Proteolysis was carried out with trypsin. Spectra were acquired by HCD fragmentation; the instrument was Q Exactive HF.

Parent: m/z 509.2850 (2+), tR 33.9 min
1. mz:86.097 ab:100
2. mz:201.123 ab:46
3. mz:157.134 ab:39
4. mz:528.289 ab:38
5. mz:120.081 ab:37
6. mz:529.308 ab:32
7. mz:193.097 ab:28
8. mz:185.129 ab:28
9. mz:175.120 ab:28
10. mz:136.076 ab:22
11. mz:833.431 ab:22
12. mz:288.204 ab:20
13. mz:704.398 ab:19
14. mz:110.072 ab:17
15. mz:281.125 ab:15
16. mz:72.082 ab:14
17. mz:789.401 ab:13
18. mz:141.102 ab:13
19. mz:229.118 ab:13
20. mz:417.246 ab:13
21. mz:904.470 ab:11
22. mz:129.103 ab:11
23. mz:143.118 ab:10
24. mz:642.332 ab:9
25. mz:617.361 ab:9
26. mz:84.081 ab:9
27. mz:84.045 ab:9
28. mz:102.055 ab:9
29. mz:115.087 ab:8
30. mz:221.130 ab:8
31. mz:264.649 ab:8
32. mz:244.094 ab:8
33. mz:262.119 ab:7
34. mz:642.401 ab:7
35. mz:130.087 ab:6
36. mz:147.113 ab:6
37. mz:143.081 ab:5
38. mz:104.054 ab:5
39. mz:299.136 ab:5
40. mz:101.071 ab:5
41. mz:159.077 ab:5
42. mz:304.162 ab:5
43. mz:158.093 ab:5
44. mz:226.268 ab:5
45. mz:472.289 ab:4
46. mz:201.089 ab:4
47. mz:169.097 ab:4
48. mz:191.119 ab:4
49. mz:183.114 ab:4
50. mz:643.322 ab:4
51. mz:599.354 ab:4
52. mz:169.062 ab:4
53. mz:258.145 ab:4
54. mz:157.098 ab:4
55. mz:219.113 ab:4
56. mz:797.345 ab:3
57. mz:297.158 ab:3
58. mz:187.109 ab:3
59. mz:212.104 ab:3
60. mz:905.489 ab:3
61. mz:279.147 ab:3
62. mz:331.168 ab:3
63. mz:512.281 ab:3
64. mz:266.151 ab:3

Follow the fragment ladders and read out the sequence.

The precursor is at m/z 509.2850, its charge is 2+, and its neutral mass is 1016.555 Da.

From the C-terminus, the y series, with water plus one proton (19.018) as its origin:
y1 175.120: +156.102 = R
y2 304.162: +129.042 = E
y3 417.246: +113.084 = L/I
y5 617.361: +200.115 = a gap that may be L/I + S, or T + V (this step gives no order)
y6 704.398: +87.037 = S
y7 833.431: +129.033 = E
y8 904.470: +71.039 = A
Beyond the last y ion, up to the whole peptide (MH+): 113.09 = L/I

So far the sequence reads LAES<gap 200.115>LER, with masses in place of the unread parts. I and L are not distinguished.

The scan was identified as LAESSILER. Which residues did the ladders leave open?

200.115 Da is SI, whose residues add up to 200.116.
The whole peptide comes to 1016.550 Da, against 1016.555 measured.

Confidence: 0.99
Peaks accounted for: 84.045: immonium E-H2O, 86.097: immonium L/I, 102.055: immonium E, 157.134: a2, 158.093: y1-NH3, 175.120: y1, 185.129: b2, 304.162: y2, 417.246: y3, 599.354: y5-H2O, 617.361: y5, 704.398: y6, 833.431: y7, 904.470: y8